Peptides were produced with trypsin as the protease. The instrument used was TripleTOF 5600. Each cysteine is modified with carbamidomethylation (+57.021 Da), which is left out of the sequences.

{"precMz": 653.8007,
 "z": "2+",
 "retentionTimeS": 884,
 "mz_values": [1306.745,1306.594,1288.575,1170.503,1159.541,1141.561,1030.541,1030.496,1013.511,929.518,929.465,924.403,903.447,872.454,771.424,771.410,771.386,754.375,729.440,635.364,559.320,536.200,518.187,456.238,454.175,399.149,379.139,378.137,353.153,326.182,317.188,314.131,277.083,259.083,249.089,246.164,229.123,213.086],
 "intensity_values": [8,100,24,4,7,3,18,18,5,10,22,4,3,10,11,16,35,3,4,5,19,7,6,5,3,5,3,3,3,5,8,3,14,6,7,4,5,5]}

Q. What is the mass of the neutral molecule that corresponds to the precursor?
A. 1305.587 Da, where the mass equals 2 times (m/z − 1.00728).

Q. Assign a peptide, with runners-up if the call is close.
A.
1. M(+15.99)ETGTPDLEAAR (99%)

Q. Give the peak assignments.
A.
246.164	y2
317.188	y3
559.320	y5
771.410	y7
872.454	y8
929.465	y9
1030.496	y10
1159.541	y11
277.083	b2
378.137	b3
536.200	b5
229.123	y2-NH3
754.375	y7-NH3
456.238	y9-H2O(2+)
1013.511	y10-NH3
1141.561	y11-H2O
213.086	b2-CH4SO
259.083	b2-H2O
314.131	b3-CH4SO
518.187	b5-H2O
249.089	a2
1306.594	precursor

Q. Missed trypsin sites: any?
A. No, none.

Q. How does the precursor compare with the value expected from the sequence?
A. Error in ppm: -0.2 (calculated m/z 653.8008).

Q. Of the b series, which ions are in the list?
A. b2, b3 and b5.

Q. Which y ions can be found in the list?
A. y2, y3, y5, y7, y8, y9, y10 and y11.